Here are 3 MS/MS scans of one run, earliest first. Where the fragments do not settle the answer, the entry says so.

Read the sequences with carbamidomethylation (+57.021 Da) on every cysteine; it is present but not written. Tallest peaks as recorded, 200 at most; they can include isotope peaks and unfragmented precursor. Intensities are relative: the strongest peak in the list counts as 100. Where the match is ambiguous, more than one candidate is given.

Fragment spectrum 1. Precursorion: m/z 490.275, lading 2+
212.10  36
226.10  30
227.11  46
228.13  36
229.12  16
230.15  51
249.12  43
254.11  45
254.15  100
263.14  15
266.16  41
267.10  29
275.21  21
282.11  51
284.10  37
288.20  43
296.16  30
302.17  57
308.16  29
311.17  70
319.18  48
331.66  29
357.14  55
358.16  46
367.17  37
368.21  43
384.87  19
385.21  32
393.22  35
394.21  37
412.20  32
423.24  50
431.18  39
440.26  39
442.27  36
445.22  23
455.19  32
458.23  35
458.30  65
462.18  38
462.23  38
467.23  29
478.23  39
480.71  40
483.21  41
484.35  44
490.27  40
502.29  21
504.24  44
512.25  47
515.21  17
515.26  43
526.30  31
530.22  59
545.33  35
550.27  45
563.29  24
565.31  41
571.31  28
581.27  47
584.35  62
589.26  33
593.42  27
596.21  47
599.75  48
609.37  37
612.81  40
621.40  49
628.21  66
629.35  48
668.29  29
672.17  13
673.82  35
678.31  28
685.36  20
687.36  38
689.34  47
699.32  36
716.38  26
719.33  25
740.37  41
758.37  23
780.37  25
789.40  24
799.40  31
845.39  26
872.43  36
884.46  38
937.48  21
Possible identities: unknown

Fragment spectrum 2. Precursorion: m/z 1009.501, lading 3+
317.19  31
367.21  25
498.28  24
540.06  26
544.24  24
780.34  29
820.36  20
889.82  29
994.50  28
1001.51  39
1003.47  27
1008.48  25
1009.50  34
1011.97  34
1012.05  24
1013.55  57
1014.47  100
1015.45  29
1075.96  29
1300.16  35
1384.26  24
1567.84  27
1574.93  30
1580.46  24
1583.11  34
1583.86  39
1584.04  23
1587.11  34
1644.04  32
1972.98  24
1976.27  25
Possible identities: no reliable match

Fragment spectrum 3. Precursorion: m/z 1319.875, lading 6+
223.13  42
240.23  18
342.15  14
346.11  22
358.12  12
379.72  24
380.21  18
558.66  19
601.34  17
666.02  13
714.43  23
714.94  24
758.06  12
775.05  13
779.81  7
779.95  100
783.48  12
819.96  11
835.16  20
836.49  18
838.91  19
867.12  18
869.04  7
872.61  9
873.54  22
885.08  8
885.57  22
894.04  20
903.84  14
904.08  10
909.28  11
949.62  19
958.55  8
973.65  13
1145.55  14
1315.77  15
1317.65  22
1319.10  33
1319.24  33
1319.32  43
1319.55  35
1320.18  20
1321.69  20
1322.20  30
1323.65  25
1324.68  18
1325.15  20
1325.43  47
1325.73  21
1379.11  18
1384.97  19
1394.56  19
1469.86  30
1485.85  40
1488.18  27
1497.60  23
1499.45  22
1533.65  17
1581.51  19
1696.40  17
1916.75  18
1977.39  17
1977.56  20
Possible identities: no confident match

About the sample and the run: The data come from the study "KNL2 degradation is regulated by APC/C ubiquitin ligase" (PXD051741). This sample is of Arabidopsis thaliana origin. Recorded for this sample: extract: IgG bead affinity purification, in-gel tryptic digest. Proteins were proteolysed with trypsin. The experiment used maXis as its mass spectrometer.